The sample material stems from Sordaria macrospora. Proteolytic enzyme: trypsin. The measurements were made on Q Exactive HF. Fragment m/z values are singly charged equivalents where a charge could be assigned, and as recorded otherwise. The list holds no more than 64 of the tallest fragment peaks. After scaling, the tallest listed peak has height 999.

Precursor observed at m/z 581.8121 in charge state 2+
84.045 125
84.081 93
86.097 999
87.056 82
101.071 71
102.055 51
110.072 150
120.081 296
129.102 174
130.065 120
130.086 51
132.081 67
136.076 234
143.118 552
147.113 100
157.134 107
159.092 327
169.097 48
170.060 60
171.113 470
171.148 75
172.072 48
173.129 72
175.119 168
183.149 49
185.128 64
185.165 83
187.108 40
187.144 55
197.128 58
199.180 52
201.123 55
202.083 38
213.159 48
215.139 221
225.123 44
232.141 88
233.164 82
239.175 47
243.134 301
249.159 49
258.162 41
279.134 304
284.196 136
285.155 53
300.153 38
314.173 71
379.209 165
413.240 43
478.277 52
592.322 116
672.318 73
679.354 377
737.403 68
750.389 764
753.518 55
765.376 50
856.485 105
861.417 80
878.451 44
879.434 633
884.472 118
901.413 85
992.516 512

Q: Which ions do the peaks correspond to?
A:
  175.119 y1
  232.141 y2
  379.209 y3
  478.277 y4
  592.322 y5
  679.354 y6
  750.389 y7
  879.434 y8
  992.516 y9
  171.113 b2
  284.196 b3
  413.240 b4
  861.417 y8-H2O
  143.118 a2
  185.165 internal-VL-CO
  202.083 internal-SN
  213.159 internal-VL
  215.139 internal-LE-CO
  225.123 internal-LE-H2O
  243.134 internal-LE
  314.173 internal-LEA
  84.045 immonium E-H2O
  86.097 immonium L/I
  87.056 immonium N
  102.055 immonium E
  120.081 immonium F

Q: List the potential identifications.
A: {"AVLEASNVFGR": "99%"}

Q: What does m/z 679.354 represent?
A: The ion observed at m/z 679.354 is y6. It represents the last 6 residues (SNVFGR), charge 1+.

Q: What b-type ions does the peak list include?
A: b2, b3 and b4.

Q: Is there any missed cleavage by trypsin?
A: No.

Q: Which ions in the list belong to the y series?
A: y1, y2, y3, y4, y5, y6, y7, y8 and y9.